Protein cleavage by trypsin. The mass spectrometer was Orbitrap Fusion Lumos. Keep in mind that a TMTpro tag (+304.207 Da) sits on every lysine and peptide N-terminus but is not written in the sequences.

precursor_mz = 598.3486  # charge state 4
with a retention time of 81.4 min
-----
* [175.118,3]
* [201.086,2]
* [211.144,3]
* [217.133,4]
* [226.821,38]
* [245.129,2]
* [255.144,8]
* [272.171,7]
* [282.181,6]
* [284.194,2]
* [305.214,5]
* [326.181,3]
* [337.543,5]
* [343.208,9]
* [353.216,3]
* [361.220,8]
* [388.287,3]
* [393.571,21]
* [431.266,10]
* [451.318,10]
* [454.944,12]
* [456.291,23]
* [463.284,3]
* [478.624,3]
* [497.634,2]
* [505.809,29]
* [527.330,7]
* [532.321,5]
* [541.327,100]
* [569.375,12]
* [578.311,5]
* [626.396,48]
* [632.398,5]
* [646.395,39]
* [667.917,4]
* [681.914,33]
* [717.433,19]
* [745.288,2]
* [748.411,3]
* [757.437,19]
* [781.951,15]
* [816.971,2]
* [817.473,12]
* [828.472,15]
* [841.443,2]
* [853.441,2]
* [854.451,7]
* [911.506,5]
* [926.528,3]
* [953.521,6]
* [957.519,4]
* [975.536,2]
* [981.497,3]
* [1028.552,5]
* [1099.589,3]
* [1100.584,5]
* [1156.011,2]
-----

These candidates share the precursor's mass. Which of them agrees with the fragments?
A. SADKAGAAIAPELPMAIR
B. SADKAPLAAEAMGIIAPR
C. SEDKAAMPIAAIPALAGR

B (SADKAPLAAEAMGIIAPR). Looking at matched b and y ions, we get 6 for A, 21 for B and 1 for C.

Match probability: 99%
Ions assigned: y1 at 175.118, int. AE at 201.086, int. PL at 211.144, y2-NH3 at 255.144, y2 at 272.171, int. APL at 282.181, int. GII at 284.194, tag ion at 305.214, y3-NH3 at 326.181, y3 at 343.208, int. APLA at 353.216, y4 at 456.291, b2 at 463.284, b4 2+ at 505.809, b5-H2O 2+ at 532.321, b5 2+ at 541.327, y5 at 569.375, b3 at 578.311, y6 at 626.396, b7 2+ at 646.395, b8 2+ at 681.914, b9 2+ at 717.433, y7 at 757.437, b10 2+ at 781.951, b11 2+ at 817.473, y8 at 828.472, b13 2+ at 911.506, y9 at 957.519, y10 at 1028.552, y11 at 1099.589